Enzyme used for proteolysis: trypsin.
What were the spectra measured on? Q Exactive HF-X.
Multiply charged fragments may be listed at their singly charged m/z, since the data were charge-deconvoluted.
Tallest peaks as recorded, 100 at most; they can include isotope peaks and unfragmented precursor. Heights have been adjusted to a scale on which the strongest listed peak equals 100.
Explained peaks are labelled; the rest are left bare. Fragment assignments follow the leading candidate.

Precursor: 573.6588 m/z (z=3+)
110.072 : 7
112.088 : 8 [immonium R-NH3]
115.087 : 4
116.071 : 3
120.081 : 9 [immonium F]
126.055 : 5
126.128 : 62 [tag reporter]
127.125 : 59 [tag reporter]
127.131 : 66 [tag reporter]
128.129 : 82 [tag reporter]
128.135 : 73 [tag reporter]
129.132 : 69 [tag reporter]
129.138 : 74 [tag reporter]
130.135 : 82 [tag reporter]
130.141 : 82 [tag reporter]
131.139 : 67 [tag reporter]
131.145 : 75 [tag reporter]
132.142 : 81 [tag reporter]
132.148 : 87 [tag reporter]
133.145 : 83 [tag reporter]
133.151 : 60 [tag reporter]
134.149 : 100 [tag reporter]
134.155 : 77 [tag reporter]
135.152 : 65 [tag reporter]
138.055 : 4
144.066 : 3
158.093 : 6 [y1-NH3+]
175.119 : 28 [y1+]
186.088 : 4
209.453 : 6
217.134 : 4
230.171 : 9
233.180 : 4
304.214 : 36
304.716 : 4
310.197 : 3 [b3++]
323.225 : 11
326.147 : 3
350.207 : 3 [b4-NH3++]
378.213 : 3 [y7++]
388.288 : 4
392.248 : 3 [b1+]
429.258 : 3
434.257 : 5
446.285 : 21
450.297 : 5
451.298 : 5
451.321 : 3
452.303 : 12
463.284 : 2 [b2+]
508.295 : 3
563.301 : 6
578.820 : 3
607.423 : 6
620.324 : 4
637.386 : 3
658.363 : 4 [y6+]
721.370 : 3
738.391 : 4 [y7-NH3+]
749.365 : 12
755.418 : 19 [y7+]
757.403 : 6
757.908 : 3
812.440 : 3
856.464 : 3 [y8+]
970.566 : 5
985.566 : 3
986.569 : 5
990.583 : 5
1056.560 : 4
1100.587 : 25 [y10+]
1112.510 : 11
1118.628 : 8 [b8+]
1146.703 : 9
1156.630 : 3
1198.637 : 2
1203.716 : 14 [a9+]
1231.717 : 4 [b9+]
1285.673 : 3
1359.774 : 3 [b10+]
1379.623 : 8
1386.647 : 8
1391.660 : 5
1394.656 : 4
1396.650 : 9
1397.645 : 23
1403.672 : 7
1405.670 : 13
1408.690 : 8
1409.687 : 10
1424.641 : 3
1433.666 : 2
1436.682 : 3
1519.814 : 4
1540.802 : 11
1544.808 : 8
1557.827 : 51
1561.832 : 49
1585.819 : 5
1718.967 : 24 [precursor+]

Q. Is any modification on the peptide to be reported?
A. Yes, it carries a TMTpro tag on the N-terminus.

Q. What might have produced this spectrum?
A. (tmtpro)-SARPFTPGLQGQR
Certainty: 99%
Not ruled out: none close

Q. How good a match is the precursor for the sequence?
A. The theoretical value, m/z 573.6589, yields a relative error of -0.2 ppm.